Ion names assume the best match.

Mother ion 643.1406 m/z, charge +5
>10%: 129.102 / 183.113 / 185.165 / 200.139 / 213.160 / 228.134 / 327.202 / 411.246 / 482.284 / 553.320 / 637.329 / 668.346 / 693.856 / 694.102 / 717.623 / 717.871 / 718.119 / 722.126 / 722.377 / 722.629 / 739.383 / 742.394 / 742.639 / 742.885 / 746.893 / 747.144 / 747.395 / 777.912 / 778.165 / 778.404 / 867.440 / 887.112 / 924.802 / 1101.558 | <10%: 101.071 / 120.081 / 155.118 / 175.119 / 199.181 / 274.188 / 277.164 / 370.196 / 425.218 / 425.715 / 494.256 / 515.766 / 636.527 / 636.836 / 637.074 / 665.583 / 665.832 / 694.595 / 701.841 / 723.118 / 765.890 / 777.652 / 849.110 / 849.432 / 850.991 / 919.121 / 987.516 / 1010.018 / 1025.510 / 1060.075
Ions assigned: 175.119: y1 +R; 274.188: y2 +V; 411.246: y3 +H; 482.284: y4 +A; 553.320: y5 +A; 277.164: y5++; 668.346: y6 +D; 739.383: y7 +A; 370.196: y7++; 867.440: y8 +Q; 1025.510: y10 +GT; 701.841: y13++ +TFE; 765.890: y14++ +K; 924.802: y25+++; 228.134: b2 +NL; 327.202: b3 +V; 849.432: y8-H2O; 425.218: y8-H2O++; 425.715: y8-NH3++; 200.139: a2; 101.071: imm Q; 120.081: imm F
Potential peptides:
1. NLVIIDAREDTEKALKTFEGTQADAAHVR (confident)
Modifications: none
Monoisotopic mass: 3210.6633 Da
Precursor mass error: +1.0 ppm
Intensity explained: 35%
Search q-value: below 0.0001
From protein: DUF7088 domain-containing protein (Amuc_0005, B2UL63)
Taxon: Akkermansia muciniphila
Neutral mass: 3210.667 Da
Order taken from the database: N1-L2, I5-L15, T17-E19, G20-T21

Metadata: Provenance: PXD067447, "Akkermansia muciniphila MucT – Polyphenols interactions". The material is from Akkermansia muciniphila ATCC BAA-835. The study examines how the gut bacterium Akkermansia muciniphila MucT adapts at the proteome level to dietary proanthocyanidins, with attention to iron acquisition and xenosiderophore uptake. Cultures were grown in basal medium with cranberry PACs, grape skin PACs, urolithin A or a vehicle control, in triplicate, and harvested after 12 and 21 hours. Recorded for this sample: strain: MucT (ATCC BAA-835); material: cells; medium: basal medium; treatment: vehicle control; time: 21 h. Peptides were generated by digestion with trypsin. Fragmentation was carried out by HCD, with Orbitrap Exploris 480 as the instrument.